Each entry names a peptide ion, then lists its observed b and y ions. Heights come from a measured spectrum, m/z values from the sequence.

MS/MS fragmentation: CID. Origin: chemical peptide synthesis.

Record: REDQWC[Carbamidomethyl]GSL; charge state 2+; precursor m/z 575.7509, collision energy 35
(219.134 70) <y2+> / (276.155 180) <y3+> / (286.151 50) <b2+> / (358.162 20) <b5++> / (401.178 50) <b3+> /
(436.186 400) <y4+> / (438.177 50) <b6++> / (466.688 50) <b7++> / (510.204 999) <b8++> / (529.237 260) <b4+> /
(622.265 190) <y5+> / (715.316 519) <b5+> / (750.324 30) <y6+> / (865.351 20) <y7+> / (875.346 519) <b6+> /
(932.368 160) <b7+> / (1019.400 190) <b8+>

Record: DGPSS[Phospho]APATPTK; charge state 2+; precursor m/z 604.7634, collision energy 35
(248.160 20) <y2+> / (270.108 30) <b3+> / (345.213 529) <y3+> / (357.140 30) <b4+> / (446.261 110) <y4+> /
(470.213 20) <y9++> / (517.298 40) <y5+> / (518.739 460) <y10++> / (524.139 30) <b5+> / (547.250 999) <y11++> /
(595.176 849) <b6+> / (614.351 420) <y6+> / (685.388 110) <y7+> / (763.266 30) <b8+> / (852.386 70) <y8+> /
(864.313 40) <b9+> / (939.418 20) <y9+> / (1062.414 20) <b11+>

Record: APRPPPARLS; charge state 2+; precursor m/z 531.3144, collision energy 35
(169.097 10) <b2+> / (219.134 50) <y2+> / (260.156 30) <b5++> / (272.166 20) <y5++> / (308.682 110) <b6++> /
(320.692 30) <y6++> / (325.198 300) <b3+> / (344.200 10) <b7++> / (369.219 120) <y7++> / (375.235 40) <y3+> /
(422.251 609) <b4+> / (446.272 30) <y4+> / (447.269 220) <y8++> / (478.793 639) <b9++> / (495.796 90) <y9++> /
(519.304 70) <b5+> / (543.325 40) <y5+> / (616.357 70) <b6+> / (640.378 50) <y6+> / (687.394 80) <b7+> /
(737.430 999) <y7+> / (843.495 30) <b8+> / (956.579 20) <b9+>

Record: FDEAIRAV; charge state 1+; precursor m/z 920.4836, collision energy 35
(392.145 10) <b3+> / (463.182 30) <b4+> / (529.346 160) <y5+> / (576.266 10) <b5+> / (658.388 999) <y6+> /
(732.367 150) <b6+> / (773.415 10) <y7+> / (803.405 60) <b7+>

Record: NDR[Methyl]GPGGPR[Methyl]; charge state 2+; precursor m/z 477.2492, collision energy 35
(189.135 30) <y1+> / (230.077 20) <b2+> / (249.145 10) <y5++> / (286.187 20) <y2+> / (334.659 20) <b7++> /
(343.209 20) <y3+> / (362.714 999) <y7++> / (383.186 40) <b8++> / (400.194 70) <b3+> / (420.228 30) <y8++> /
(457.215 30) <b4+> / (497.283 90) <y5+> / (554.305 280) <y6+> / (611.290 30) <b6+> / (668.311 80) <b7+> /
(765.364 30) <b8+>

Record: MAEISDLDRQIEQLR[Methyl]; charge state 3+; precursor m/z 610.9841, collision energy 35
(189.135 10) <y1+> / (203.085 60) <b2+> / (332.127 130) <b3+> / (400.735 10) <y6++> / (430.277 30) <y3+> /
(445.212 60) <b4+> / (478.785 50) <y7++> / (516.245 10) <b9++> / (532.244 20) <b5+> / (536.299 30) <y8++> /
(559.320 130) <y4+> / (580.274 70) <b10++> / (592.841 90) <y9++> / (636.816 40) <b11++> / (650.354 100) <y10++> /
(672.404 30) <y5+> / (693.870 639) <y11++> / (701.338 20) <b12++> / (750.412 450) <y12++> / (760.355 10) <b7+> /
(765.367 20) <b13++> / (800.462 10) <y6+> / (814.934 999) <y13++> / (821.909 10) <b14++> / (850.452 460) <y14++> /
(1159.541 20) <b10+>